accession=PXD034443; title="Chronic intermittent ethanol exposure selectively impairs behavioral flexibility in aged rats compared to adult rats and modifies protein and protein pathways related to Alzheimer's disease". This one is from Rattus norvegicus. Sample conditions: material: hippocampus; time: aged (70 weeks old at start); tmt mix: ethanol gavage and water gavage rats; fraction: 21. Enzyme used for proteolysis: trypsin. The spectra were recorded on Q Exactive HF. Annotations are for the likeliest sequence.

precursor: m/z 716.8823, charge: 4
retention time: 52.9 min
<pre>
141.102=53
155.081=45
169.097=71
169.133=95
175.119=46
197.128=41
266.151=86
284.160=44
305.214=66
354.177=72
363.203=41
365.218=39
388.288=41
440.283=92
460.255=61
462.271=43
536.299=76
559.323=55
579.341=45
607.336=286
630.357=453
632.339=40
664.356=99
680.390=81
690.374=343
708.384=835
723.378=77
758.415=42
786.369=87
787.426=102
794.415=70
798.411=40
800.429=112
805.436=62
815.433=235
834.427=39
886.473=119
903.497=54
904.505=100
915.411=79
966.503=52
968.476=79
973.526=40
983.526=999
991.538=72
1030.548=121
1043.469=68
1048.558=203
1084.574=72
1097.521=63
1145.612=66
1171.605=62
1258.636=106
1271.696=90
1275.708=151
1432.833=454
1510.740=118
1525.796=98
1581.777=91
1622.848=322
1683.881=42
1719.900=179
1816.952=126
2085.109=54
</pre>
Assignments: int. PA-CO at 141.102, int. GP at 155.081, int. PA at 169.097, int. PV-CO at 169.133, y1 at 175.119, int. PV at 197.128, int. PPA at 266.151, int. PVS at 284.160, intact tag at 305.214, int. PAGQ at 354.177, int. PPPA at 363.203, int. PPAV at 365.218, int. PPPPA at 460.255, int. PPPAV at 462.271, b3 at 536.299, int. PPPPAV at 559.323, a4 at 579.341, b4 at 607.336, y6 at 630.357, a5 at 680.390, b5-H2O at 690.374, b5 at 708.384, y7 at 758.415, b6-H2O at 787.426, y8-NH3 at 798.411, b6 at 805.436, y8 at 815.433, y9 at 886.473, b7 at 904.505, y10-NH3 at 966.503, b8-H2O at 973.526, y10 at 983.526, b8 at 991.538, y22^2 at 1030.548, b9 at 1048.558, y11 at 1084.574, b10 at 1145.612, y12 at 1171.605, y13 at 1258.636, y16 at 1525.796, y17 at 1622.848, y18 at 1719.900, y19 at 1816.952
Suggested sequence: [TMTpro]-SSGATPVSGPPPPAVSSTPAGQPTAVSR
Confidence: 0.99
Mods: a TMTpro tag on the N-terminus
Molecular formula: C117[13C]7H203N33[15N]2O42
Precursor mass error: +0.0 ppm
Intensity explained: 76%
Cleavages seen: 19 of 27
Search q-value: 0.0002
Source protein: SRC kinase signaling inhibitor 1 (Srcin1, Q9QXY2)
Protein positions: 654-681
Protein's organism: Rattus norvegicus
Order not shown by the fragments: S1-G3, P13-V15, P23-S27